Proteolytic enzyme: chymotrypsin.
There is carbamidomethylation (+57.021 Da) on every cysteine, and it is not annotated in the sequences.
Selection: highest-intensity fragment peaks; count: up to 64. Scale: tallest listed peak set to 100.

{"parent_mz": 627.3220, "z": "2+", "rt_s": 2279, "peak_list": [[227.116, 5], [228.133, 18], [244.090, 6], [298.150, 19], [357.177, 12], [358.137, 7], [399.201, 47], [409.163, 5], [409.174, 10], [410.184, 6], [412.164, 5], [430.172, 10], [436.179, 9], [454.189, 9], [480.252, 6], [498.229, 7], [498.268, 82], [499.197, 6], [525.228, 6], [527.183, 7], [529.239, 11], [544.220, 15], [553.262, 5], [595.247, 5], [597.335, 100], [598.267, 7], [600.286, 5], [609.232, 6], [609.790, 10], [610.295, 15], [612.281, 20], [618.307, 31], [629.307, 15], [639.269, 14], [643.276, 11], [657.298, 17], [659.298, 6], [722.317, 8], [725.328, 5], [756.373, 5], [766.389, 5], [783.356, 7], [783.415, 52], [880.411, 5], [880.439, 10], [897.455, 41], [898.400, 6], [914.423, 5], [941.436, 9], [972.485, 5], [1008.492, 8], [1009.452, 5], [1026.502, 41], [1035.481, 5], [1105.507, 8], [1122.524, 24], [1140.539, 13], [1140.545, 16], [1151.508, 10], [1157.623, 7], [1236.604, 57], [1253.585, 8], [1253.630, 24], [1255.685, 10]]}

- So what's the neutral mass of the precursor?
  Evaluating 2 × (m/z − 1.00728) gives 1252.629 Da.

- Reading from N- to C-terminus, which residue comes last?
  That is histidine (H).

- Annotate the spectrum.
  227.116: y(2)
228.133: b(2)
298.150: y(3)
357.177: b(3)
358.137: int NEN
399.201: y(4)
412.164: int ENW-H2O
430.172: int ENW
454.189: b(4)-NH3
480.252: y(5)-H2O
498.268: y(5)
529.239: int ENWV
597.335: y(6)
618.307: precursor-H2O++
629.307: a(5)
657.298: b(5)
756.373: b(6)
783.415: y(7)
880.439: y(8)-NH3
897.455: y(8)
1008.492: y(9)-H2O
1026.502: y(9)
1122.524: y(10)-H2O
1140.545: y(10)
1253.630: precursor

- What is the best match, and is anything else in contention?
  INENWVVTAAH
Confidence in the match: 0.99

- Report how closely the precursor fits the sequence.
  Compared with the calculated m/z (627.3173), the error amounts to +7.5 ppm.

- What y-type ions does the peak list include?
  y2, y3, y4, y5, y6, y7, y8, y9 and y10.